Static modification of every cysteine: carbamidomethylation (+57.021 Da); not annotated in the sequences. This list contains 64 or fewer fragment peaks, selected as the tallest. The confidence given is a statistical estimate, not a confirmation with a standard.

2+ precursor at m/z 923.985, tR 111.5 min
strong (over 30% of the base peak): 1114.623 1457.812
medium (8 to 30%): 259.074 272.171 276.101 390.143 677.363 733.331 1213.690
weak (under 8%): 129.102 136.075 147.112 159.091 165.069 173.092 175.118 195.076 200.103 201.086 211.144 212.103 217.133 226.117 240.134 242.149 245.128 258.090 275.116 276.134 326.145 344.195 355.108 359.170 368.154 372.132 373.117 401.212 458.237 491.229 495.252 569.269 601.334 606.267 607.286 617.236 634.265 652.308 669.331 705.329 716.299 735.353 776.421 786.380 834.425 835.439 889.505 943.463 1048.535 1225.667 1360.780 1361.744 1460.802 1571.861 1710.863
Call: M[Oxidation]QNPFVPQLVYIEPR
Probability: 90%
Matched intensity: 80% | From protein: Spore photoproduct lyase (BATR1942_04730, A0ABM5LVC8) | Location: 1-15 | Protein's organism: Bacillus atrophaeus | Observed mass: 1845.955 Da
Ion assignments:
1114.623  y9
1457.812  y12
390.143  b3
276.101  b2
272.171  y2
259.074  b2-NH3
1213.690  y10
733.331  b6
677.363  y5
1571.861  y13
634.265  b5
359.170  internal NPF
212.103  b2-CH4SO
326.145  b3-CH4SO
245.128  internal PF
716.299  b6-NH3
373.117  b3-NH3
606.267  a5
669.331  b6-CH4SO
175.118  y1
401.212  y3
776.421  y6
258.090  b2-H2O
136.075  immonium Y
889.505  y7
242.149  internal QL
617.236  b5-NH3
344.195  internal PFV
226.117  internal PQ
458.237  internal NPFV
217.133  internal PF-CO
372.132  b3-H2O
601.334  internal PQLVY

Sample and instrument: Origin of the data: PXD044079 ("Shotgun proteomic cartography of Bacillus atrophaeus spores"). Organism(s): Bacillus atrophaeus ATCC 9372. Conditions of this sample: strain: ATCC 9372; material: spores; extract: SDS-PAGE single band, trypsin digest. The protease here was trypsin. The mass spectrometer used for acquisition was Q Exactive HF.